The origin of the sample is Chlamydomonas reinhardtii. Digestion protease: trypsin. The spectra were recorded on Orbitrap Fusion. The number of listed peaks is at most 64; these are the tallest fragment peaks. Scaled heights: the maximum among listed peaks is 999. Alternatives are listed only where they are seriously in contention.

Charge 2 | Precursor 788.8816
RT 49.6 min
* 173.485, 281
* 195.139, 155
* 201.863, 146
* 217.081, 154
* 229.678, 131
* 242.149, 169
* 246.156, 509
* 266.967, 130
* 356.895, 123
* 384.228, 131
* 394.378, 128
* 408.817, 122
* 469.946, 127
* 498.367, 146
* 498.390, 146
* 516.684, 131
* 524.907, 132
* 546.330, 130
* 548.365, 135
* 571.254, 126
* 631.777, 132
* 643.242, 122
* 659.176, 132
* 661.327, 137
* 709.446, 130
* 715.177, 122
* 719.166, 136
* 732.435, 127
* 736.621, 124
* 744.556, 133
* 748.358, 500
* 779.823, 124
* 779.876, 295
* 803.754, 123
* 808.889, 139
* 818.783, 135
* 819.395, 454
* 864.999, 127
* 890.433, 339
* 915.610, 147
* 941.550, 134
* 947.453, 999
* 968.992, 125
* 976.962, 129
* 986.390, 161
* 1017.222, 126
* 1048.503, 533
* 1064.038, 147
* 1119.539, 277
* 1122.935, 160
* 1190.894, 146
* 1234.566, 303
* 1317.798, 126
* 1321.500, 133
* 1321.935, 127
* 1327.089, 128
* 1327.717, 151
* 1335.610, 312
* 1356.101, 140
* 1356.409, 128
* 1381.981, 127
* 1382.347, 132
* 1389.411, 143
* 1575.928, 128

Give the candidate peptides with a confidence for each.
AAVTDATGAASSAAADAR
How sure: confident

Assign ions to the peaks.
246.156 is y2, 661.327 is y7, 748.358 is y8, 819.395 is y9, 890.433 is y10, 947.453 is y11, 1048.503 is y12, 1119.539 is y13, 1234.566 is y14, 1335.610 is y15, 242.149 is b3, 779.876 is p-H2O 2+, 217.081 is internal TD

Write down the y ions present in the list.
y2, y7, y8, y9, y10, y11, y12, y13, y14 and y15.

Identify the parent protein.
Uncharacterized protein (CHLRE_06g263250v5, A0A2K3DMT2), residues 178 to 195.

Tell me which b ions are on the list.
b3.

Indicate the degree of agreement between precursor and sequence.
The theoretical value, m/z 788.8817, yields a relative error of -0.1 ppm.